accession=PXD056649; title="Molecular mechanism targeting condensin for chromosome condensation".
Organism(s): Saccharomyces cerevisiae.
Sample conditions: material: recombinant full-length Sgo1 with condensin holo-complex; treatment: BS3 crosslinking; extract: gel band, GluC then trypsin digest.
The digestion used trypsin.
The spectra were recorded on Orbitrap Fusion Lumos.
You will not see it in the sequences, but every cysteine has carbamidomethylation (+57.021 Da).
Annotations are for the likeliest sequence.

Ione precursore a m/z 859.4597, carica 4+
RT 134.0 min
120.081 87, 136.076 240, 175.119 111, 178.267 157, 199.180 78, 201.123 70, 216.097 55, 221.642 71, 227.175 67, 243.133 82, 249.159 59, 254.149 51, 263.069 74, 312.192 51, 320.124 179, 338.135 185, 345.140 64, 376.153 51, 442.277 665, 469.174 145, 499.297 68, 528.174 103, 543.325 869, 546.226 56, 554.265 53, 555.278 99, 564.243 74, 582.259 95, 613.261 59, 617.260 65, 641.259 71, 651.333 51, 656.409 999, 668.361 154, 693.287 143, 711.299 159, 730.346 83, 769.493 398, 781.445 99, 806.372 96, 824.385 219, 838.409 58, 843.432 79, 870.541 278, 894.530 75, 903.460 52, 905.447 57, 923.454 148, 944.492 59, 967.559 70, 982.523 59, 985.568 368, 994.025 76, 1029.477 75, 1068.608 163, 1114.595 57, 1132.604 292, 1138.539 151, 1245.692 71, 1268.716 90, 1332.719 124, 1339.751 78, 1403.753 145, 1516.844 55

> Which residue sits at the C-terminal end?
Arginine, symbol R.

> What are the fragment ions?
175.12 y1 +R; 442.28 y4 +PAV; 221.64 y4 2+; 543.33 y5 +T; 656.41 y6 +I; 769.49 y7 +L; 870.54 y8 +T; 985.57 y9 +D; 1132.60 y10 +M[+15.9949]; 1245.69 y11 +L; 1332.72 y12 +S; 1403.75 y13 +A; 1516.84 y14 +I; 338.14 b3 +SSY; 469.17 b4 +M; 582.26 b5 +L; 711.30 b6 +E; 824.39 b7 +L; 923.45 b8 +V; 1138.54 b10 +NT; 967.56 y9-H2O; 1068.61 y10-CH4SO; 1114.60 y10-H2O; 1268.72 y12-CH4SO; 1339.75 y13-CH4SO; 320.12 b3-H2O; 564.24 b5-H2O; 693.29 b6-H2O; 806.37 b7-H2O; 905.45 b8-H2O; 554.27 a5; 199.18 internal IL-CO; 201.12 internal SL; 216.10 internal NT; 227.18 internal IL; 243.13 internal LE; 263.07 internal M[+15.9949]D; 312.19 internal TPL; 345.14 internal TEN; 376.15 internal LM[+15.9949]D; 555.28 internal PLTEN; 668.36 internal PLTENI; 136.08 imm Y

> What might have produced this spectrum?
SSYMLELVNTPLTENILIASLM[+15.9949]DTLITPAVR 99%

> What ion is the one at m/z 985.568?
You are looking at y9 at m/z 985.568, which corresponds to the last 9 residues (DTLITPAVR), charge 1+.

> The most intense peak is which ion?
m/z 656.409 is due to y6, that is, the last 6 residues (ITPAVR), charge 1+.